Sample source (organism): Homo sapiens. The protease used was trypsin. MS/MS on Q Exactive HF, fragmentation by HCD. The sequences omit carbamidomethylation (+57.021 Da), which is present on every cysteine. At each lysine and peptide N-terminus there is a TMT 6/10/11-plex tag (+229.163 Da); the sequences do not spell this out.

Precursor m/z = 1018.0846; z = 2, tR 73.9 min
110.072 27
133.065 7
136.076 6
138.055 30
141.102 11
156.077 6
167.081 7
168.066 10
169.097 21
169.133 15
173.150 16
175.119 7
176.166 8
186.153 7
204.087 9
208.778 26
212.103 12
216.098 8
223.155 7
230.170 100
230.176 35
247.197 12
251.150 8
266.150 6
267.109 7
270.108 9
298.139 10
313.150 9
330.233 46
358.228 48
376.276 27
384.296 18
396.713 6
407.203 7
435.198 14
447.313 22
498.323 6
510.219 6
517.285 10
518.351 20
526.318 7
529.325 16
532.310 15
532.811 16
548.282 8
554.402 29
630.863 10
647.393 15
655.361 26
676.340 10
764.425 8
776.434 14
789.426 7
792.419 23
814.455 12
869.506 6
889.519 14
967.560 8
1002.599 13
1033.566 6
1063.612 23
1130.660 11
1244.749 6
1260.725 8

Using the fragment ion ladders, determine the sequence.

In neutral form, the 2+ precursor at m/z 1018.0846 has a mass of 2034.155 Da.

Starting from water plus a proton (19.018), the y series reads from the C-terminus:
y1 376.276: +357.258 = K(+229.16)
y2 447.313: +71.037 = A
y3 518.351: +71.038 = A
y4 647.393: +129.042 = E
y5 776.434: +129.041 = E
y6 889.519: +113.085 = L/I
y7 1002.599: +113.080 = L/I
y8 1130.660: +128.061 = Q
Final y -> MH+: 904.50 = an unresolved gap

We read the b series from the N-terminus, starting from a proton (1.007):
b1 358.228: +357.221 = Q with the terminal +229.16
b3 526.318: +168.090 = tentatively A + P, order unknown
b4 655.361: +129.043 = E
b5 792.419: +137.058 = H
b7 1033.566: +241.147 = tentatively L/I + Q, order unknown

b 792.419 plus y 1130.660 differs from the neutral mass plus two protons by 113.09 = L/I

Result: Q[168.090 Da]EHLQLLEEAAK, incomplete where a mass is shown. L is written for L/I.

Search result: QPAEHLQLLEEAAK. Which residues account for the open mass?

168.090 Da is PA, whose residues add up to 168.090.
The whole peptide comes to 2034.152 Da, against 2034.155 measured.

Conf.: confident, 99%
Fragment matches:
mz,ion
110.072,imm H
230.170,whole tag
298.139,int(PAE)
330.233,a1
358.228,b1
376.276,y1
435.198,int(PAEH)
447.313,y2
498.323,a3
517.285,b7^2+
518.351,y3
526.318,b3
548.282,int(PAEHL)
647.393,y4
655.361,b4
676.340,int(PAEHLQ)
764.425,a5
776.434,y5
792.419,b5
889.519,y6
1002.599,y7
1033.566,b7
1130.660,y8